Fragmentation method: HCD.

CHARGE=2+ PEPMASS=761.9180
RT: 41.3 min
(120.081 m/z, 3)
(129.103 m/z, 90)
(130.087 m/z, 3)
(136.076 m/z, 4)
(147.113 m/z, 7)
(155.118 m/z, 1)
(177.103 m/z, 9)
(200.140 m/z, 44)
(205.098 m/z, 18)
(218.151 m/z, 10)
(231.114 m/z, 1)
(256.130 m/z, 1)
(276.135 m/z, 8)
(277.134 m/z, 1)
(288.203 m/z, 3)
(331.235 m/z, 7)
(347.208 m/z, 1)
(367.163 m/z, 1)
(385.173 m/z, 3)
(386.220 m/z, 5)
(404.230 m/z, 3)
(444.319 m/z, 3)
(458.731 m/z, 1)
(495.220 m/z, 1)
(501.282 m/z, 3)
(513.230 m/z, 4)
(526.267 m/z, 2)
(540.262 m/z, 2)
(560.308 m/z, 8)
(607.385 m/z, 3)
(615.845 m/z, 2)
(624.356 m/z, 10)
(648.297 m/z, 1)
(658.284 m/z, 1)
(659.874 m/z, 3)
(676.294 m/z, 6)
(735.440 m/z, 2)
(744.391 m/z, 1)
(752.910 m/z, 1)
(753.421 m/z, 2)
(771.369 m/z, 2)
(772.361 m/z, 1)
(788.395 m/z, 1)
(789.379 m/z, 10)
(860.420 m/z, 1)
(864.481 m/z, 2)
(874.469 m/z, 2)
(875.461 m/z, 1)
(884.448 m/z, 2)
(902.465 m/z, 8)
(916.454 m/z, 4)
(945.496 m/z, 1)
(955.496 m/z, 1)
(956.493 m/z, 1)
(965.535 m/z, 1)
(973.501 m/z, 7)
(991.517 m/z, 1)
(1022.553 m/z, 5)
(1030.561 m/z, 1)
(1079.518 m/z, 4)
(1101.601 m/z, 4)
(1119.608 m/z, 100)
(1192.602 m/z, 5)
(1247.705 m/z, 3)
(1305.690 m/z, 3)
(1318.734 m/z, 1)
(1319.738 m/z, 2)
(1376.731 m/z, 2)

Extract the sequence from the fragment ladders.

Precursor m/z 761.9180 at 2+ works out to 1521.821 Da neutral mass.

Reading from the C-terminal end, the y series starts at water plus a proton (19.018):
y1 147.113: +128.095 = K
y2 218.151: +71.038 = A
y3 331.235: +113.084 = L/I
y4 444.319: +113.084 = L/I
y5 607.385: +163.066 = Y
y6 735.440: +128.055 = Q
y7 864.481: +129.041 = E
y8 965.535: +101.054 = T
y9 1022.553: +57.018 = G
y10 1119.608: +97.055 = P
y11 1247.705: +128.097 = K
y12 1318.734: +71.029 = A
MH+ minus the last y ion: 204.09 = a mass that would fit F + G

From the N-terminus, the b series, with one proton (1.007) as its origin:
b2 205.098: +204.091 = a mass that would fit F + G
b3 276.135: +71.037 = A
b4 404.230: +128.095 = K
b5 501.282: +97.052 = P
b 788.395: +287.113 = a mass that would fit T + W
b 916.454: +128.059 = Q
b 1079.518: +163.064 = Y
b 1192.602: +113.084 = L/I
b 1305.690: +113.088 = L/I
b 1376.731: +71.041 = A
Last b -> MH+ - H2O (whole peptide): 128.09 = K

Sequence with mass gaps: <gap 204.091>AKPGTEQYLLAK. Any L could be I.

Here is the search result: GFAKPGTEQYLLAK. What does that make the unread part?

Gap 204.091 -> GF (204.090)
Total: 1521.819 Da calculated, 1521.821 Da from the precursor.

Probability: 0.99
Ion assignments:
ion	m/z
y1	147.113
y2	218.151
y3	331.235
y4	444.319
y5	607.385
y6	735.440
y7	864.481
y8	965.535
y9	1022.553
y10	1119.608
y10^2	560.308
y11	1247.705
y11^2	624.356
y12	1318.734
y12^2	659.874
b2	205.098
b3	276.135
b4	404.230
b5	501.282
b8	788.395
b9	916.454
b9^2	458.731
b10	1079.518
b10^2	540.262
b11	1192.602
b12	1305.690
b13	1376.731
y1-H2O	129.103
y1-NH3	130.087
y2-H2O	200.140
y10-H2O	1101.601
y11-NH3^2	615.845
b4-H2O	386.220
b8-NH3	771.369
a2	177.103
prec-H2O^2	752.910
internal-PGT	256.130
internal-FAK	347.208
internal-PGTE	385.173
internal-PGTEQ	513.230
internal-PGTEQY	676.294
imm F	120.081
imm Y	136.076
y12 M+1	1319.738